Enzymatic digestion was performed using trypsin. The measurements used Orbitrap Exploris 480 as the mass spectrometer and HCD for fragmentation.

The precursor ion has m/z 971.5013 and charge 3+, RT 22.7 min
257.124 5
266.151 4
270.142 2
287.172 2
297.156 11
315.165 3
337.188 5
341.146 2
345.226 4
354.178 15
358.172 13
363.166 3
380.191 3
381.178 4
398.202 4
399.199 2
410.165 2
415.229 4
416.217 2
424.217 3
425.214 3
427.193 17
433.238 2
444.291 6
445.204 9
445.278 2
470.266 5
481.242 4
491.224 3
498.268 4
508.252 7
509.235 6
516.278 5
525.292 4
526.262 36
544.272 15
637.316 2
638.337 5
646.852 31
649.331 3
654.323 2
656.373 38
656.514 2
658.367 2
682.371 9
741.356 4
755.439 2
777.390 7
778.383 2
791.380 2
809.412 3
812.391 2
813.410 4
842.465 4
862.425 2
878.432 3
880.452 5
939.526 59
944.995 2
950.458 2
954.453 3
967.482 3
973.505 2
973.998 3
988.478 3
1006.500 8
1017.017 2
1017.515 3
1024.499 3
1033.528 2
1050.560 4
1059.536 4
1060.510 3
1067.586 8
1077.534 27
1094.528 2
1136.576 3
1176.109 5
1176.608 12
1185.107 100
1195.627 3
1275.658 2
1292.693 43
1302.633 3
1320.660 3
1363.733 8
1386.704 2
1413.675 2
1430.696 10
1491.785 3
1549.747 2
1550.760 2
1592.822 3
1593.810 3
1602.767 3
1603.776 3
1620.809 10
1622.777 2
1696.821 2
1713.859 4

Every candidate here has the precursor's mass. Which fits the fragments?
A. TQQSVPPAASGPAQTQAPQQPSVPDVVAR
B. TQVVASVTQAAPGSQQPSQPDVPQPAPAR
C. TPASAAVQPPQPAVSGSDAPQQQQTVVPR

Selected: A, TQQSVPPAASGPAQTQAPQQPSVPDVVAR.

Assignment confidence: almost certain, 99%
Peak annotations: 345.226 = y3 | 444.291 = y4 | 656.373 = y6 | 755.439 = y7 | 842.465 = y8 | 939.526 = y9 | 470.266 = y9++ | 1067.586 = y10 | 1195.627 = y11 | 1292.693 = y12 | 646.852 = y12++ | 1363.733 = y13 | 682.371 = y13++ | 1491.785 = y14 | 1592.822 = y15 | 944.995 = y18++ | 973.505 = y19++ | 1017.017 = y20++ | 1136.576 = y23++ | 1185.107 = y24++ | 358.172 = b3 | 445.204 = b4 | 544.272 = b5 | 809.412 = b8 | 880.452 = b9 | 967.482 = b10 | 1024.499 = b11 | 1320.660 = b14 | 1549.747 = b16 | 1620.809 = b17 | 1050.560 = y10-NH3 | 525.292 = y10-H2O++ | 1275.658 = y12-NH3 | 638.337 = y12-NH3++ | 1176.109 = y24-H2O++ | 1176.608 = y24-NH3++ | 341.146 = b3-NH3 | 427.193 = b4-H2O | 526.262 = b5-H2O | 862.425 = b9-H2O | 950.458 = b10-NH3 | 1006.500 = b11-H2O | 1302.633 = b14-H2O | 1602.767 = b17-H2O | 1603.776 = b17-NH3 | 516.278 = a5 | 257.124 = internal QQ | 266.151 = internal PPA | 297.156 = internal PAQ | 315.165 = internal QSV | 337.188 = internal PPAA | 354.178 = internal PQQ | 398.202 = internal PAQT | 424.217 = internal PPAAS | 425.214 = internal QAPQ | 481.242 = internal PPAASG | 973.998 = y19++ M+1 | 1017.515 = y20++ M+1 | 1550.760 = b16 M+1